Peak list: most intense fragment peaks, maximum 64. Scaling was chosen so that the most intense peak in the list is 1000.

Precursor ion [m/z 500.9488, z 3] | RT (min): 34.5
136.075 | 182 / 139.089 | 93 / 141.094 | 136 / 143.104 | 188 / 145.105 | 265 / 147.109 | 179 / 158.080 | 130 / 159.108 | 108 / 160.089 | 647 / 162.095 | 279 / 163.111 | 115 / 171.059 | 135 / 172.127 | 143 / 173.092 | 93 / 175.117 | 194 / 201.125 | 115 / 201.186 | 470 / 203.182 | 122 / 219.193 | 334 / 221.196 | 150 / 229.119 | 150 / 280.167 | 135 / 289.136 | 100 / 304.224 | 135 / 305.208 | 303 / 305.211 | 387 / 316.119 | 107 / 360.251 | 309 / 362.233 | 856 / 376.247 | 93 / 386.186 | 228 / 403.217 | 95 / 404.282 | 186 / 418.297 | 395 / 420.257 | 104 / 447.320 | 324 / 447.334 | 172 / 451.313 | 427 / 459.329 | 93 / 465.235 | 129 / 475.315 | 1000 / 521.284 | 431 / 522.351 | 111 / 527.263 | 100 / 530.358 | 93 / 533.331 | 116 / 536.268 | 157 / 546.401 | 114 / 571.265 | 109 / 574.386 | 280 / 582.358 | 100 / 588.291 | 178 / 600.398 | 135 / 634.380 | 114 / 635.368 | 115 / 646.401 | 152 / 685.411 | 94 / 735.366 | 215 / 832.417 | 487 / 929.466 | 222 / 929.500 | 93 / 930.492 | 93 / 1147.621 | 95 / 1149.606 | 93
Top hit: (itraq8)-GLPPPFNAPMR, 0.99
Modified residues: an iTRAQ 8-plex tag on the N-terminus
Chemical formula: C62[13C]7H109N18[15N]O16S
Monoisotopic mass: 1499.8226 Da
Error: +1.3 ppm
Explained intensity: 35%
Backbone bonds with an ion: 8 of 10
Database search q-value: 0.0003
Protein: Growth factor receptor-bound protein 10 (Grb10, Q60760)
Taxon: Mus musculus
Neutral mass: 1499.825 Da
Labelled peaks: [(175.12, "y1"), (229.12, "y4-NH3^2+"), (289.14, "y2-NH3"), (305.21, "intact tag"), (362.23, "b1"), (386.19, "y3-NH3"), (403.22, "y3"), (447.32, "a2"), (465.24, "y8^2+"), (475.32, "b2"), (527.26, "internal PPFNA"), (571.27, "y5-NH3"), (588.29, "y5"), (735.37, "y6"), (832.42, "y7"), (929.47, "y8")]

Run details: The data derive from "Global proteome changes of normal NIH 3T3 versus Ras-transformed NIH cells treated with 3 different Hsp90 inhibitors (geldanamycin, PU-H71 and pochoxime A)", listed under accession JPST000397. Source organism: Mus musculus. Enzymatic digestion was performed using trypsin. Instrument for these spectra: TripleTOF 5600.